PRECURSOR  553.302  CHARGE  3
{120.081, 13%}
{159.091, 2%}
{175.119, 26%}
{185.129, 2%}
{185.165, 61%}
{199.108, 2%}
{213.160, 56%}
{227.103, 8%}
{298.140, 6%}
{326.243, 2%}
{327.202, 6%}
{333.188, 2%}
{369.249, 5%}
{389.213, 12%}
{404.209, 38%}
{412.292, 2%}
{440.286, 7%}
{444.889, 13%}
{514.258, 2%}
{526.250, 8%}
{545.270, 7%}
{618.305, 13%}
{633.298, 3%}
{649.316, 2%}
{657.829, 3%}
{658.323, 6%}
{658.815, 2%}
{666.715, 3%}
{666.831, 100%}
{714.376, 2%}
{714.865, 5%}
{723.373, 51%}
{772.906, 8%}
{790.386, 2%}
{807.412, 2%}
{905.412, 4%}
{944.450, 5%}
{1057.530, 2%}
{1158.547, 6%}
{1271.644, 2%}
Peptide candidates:
#1 IVLPEALDFRDVDR (confidence 99%)
Modified residues: none | Formula: C74H120N20O23 | Calculated mass: 1656.8835 Da | Species: Paracoccus denitrificans
Annotation: [(666.831, "y11++"), (185.165, "a2"), (213.160, "b2"), (723.373, "y12++"), (404.209, "y6++"), (175.119, "y1"), (444.889, "y11+++"), (120.081, "Imm-F"), (618.305, "y10++"), (389.213, "y3"), (227.103, "internal PE"), (772.906, "y13++"), (526.250, "internal PEALD"), (545.270, "y9-NH3++"), (658.323, "y11-NH3++"), (298.140, "internal PEA"), (714.865, "y12-NH3++"), (905.412, "y7-NH3"), (657.829, "y11-H2O++"), (807.412, "y6"), (199.108, "internal PE-CO"), (185.129, "internal AL"), (790.386, "y6-NH3"), (326.243, "b3")]

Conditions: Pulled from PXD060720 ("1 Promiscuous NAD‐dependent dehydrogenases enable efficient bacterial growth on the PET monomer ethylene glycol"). Sample organism: Paracoccus denitrificans SD1. Recorded for this sample: material: cells. Protease: trypsin. Spectra were acquired by HCD fragmentation; the instrument was Orbitrap Exploris 480.